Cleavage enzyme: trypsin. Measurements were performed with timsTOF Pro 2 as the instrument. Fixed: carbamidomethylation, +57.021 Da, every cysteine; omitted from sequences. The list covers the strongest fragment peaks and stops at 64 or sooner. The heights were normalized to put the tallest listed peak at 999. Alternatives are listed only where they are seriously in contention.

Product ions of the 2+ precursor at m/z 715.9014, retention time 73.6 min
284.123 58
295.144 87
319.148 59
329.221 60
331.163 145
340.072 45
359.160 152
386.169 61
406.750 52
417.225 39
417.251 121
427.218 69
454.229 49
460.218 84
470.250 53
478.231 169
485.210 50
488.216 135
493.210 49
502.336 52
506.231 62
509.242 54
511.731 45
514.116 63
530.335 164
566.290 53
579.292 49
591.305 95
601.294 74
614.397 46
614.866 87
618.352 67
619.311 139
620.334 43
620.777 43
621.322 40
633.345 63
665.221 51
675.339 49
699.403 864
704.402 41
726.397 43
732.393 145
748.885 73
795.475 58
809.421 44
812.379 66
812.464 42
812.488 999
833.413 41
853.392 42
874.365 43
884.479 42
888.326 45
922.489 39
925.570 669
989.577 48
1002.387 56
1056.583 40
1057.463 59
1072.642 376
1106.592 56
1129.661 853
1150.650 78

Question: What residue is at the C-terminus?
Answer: K = lysine.

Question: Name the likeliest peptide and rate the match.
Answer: N(deam)SVGFILPNLEVK
Confidence in the match: 98%

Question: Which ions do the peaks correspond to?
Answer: b3-H2O (284.123), a4 (331.163), b4 (359.160), y7^2 (406.750), int. VGFI (417.251), int. PNLE (454.229), a5 (478.231), b5-H2O (488.216), b5 (506.231), b6-H2O (601.294), y11^2 (614.866), b6 (619.311), y6 (699.403), a7 (704.402), b7 (732.393), y7-NH3 (795.475), y7 (812.488), y8 (925.570), b10 (1056.583), y9 (1072.642), y10 (1129.661)

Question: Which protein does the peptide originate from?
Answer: 4-coumarate--CoA ligase-like 1 (4CLL1, Q9LQ12), residues 358 to 370; it is shared, with other genes numbering 2.